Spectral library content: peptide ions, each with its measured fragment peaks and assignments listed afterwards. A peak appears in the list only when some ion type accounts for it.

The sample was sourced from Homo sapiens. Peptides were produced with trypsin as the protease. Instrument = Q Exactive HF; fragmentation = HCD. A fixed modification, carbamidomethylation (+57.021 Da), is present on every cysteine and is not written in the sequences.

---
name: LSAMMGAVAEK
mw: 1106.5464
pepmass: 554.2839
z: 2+
mz: [129.102,130.086,147.113,173.128,183.113,201.123,228.133,254.149,258.145,272.161,347.190,574.320,705.361,836.400,907.439,994.469]
intensity: [1000,289,554,329,344,377,189,386,100,134,158,364,428,249,347,310]
ann: ["y1-H2O+","y1-NH3+","y1+","a2+","b2-H2O+","b2+","int(GAV)","b3-H2O+","y2-H2O+","b3+","y3+","y6+","y7+","y8+","y9+","y10+"]
Confidence: secure

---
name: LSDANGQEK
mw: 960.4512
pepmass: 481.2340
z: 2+
mz: [129.102,130.086,147.113,183.113,201.123,258.145,276.156,386.204,387.188,404.212,575.278,848.383]
intensity: [1000,181,306,386,297,115,122,102,182,262,251,530]
ann: ["y1-H2O+","y1-NH3+","y1+","b2-H2O+","b2+","y2-H2O+","y2+","y3-H2O+","b4+","y3+","y5+","y8+"]
Confidence: secure

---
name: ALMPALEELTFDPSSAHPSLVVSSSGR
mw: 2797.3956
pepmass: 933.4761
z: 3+
mz: [120.081,141.102,157.133,169.097,175.119,185.128,282.180,300.136,316.168,372.176,411.223,413.222,480.223,484.257,493.240,494.773,540.266,563.301,592.303,597.340,642.331,653.351,691.377,725.371,726.388,734.381,791.895,828.423,865.429,891.485,915.954,972.499,988.543,1037.016,1092.526,1101.539,1125.603,1158.093,1193.601,1242.128,1450.748,1467.759,1582.763]
intensity: [71,98,226,285,56,410,216,99,65,96,244,84,105,76,93,51,232,59,121,63,46,146,88,56,85,1000,191,393,254,57,458,303,840,278,65,330,166,145,91,298,61,384,69]
ann: ["immonium F","int(PA-CO)","a2+","int(PA)","y1+","b2+","int(PAL)","int(MPA)","b3+","int(LEE)","int(PALE)","b4+","int(PSSAH)","b5+","y5+","y10++","int(PALEE)","y11++","y6+","b6+","y13++","int(PALEEL)","y7+","y15-H2O++","b7+","y15++","y16++","y24+++","y17++","y9+","y18++","y19++","y10+","y20++","y21-H2O++","y21++","y11+","y22++","y23++","y24++","y15-NH3+","y15+","y16+"]
Confidence: secure